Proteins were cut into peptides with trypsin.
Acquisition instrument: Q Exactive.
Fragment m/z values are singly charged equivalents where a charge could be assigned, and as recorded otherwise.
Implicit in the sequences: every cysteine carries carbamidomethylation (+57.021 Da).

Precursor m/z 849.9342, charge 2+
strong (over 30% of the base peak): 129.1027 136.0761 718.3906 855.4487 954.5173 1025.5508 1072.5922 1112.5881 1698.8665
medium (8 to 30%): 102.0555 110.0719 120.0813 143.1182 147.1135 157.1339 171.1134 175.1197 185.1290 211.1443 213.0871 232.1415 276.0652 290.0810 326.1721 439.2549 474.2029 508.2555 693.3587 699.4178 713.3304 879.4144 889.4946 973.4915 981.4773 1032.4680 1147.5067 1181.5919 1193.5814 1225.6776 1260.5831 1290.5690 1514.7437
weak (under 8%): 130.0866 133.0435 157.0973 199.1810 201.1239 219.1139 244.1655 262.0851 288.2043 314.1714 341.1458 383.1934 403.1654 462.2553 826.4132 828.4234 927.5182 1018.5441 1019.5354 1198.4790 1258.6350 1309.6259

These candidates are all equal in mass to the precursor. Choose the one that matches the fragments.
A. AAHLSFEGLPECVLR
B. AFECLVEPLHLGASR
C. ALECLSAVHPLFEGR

C fits best.

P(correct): 0.99
What each peak is: y6 = 718.3906, y7 = 855.4487, y10 = 1112.5881, prec = 1698.8665, y8 = 954.5173, y9 = 1025.5508, y1 = 175.1197, int. AV-CO = 143.1182, y2 = 232.1415, b2 = 185.1290, a2 = 157.1339, imm. F = 120.0813, imm. H = 110.0719, y13 = 1514.7437, int. AV = 171.1134, b9 = 981.4773, y11 = 1225.6776, imm. E = 102.0555, y12^2 = 693.3587, b4 = 474.2029, int. EC = 290.0810, int. PL = 211.1443, y4 = 508.2555, int. EC-CO = 262.0851, b3 = 314.1714, int. LS = 201.1239, int. LEC = 403.1654, b8-H2O = 826.4132, imm. C(cam) = 133.0435